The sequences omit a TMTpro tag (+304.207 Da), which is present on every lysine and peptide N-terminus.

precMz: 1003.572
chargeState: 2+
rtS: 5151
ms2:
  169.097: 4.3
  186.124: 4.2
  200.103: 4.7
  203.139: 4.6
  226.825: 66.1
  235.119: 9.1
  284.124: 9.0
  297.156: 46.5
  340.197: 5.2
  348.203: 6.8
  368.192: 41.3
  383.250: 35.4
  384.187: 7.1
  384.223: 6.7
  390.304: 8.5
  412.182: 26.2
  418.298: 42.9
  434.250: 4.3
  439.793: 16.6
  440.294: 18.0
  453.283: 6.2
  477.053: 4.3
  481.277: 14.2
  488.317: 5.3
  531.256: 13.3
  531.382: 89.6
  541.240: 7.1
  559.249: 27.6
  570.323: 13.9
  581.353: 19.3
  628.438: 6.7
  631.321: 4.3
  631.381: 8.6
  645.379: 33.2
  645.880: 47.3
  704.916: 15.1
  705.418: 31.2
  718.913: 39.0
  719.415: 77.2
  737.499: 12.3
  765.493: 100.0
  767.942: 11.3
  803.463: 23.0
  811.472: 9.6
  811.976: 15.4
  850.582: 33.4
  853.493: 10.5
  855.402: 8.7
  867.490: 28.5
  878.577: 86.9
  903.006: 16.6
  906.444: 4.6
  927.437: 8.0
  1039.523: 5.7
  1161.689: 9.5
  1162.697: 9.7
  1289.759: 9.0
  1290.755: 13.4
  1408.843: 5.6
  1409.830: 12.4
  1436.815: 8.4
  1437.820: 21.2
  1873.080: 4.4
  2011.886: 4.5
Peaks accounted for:
203.139 → y(2)
570.323 → y(6)
418.298 → b(1)
531.382 → b(2)
628.438 → b(3)
765.493 → b(4)
878.577 → b(5)
1161.689 → b(8)
581.353 → b(8)++
1289.759 → b(9)
645.379 → b(9)++
1436.815 → b(10)
718.913 → b(10)++
384.223 → y(4)-H2O
390.304 → a(1)
737.499 → a(4)
850.582 → a(5)
284.124 → PAD internal
297.156 → PAQ internal
348.203 → LPH internal
368.192 → PAQA internal
412.182 → PADQ internal
481.277 → PAQAL internal
559.249 → PADQF internal
631.321 → PHIPAD internal
645.880 → b(9)++ M+1
1162.697 → b(8) M+1
1290.755 → b(9) M+1
Peptide: LLPHIPADQFPAQALA
Conf.: 0.99
Runners-up: none found
Elemental formula: C88[13C]7H149N21[15N]2O24; Monoisotopic mass: 2005.1321 Da; Matched intensity: 59%; Cleavages seen: 9 of 15; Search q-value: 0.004; Measured neutral mass: 2005.129 Da

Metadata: Enzymatic digestion was performed using trypsin. The peptides were measured on Orbitrap Fusion Lumos.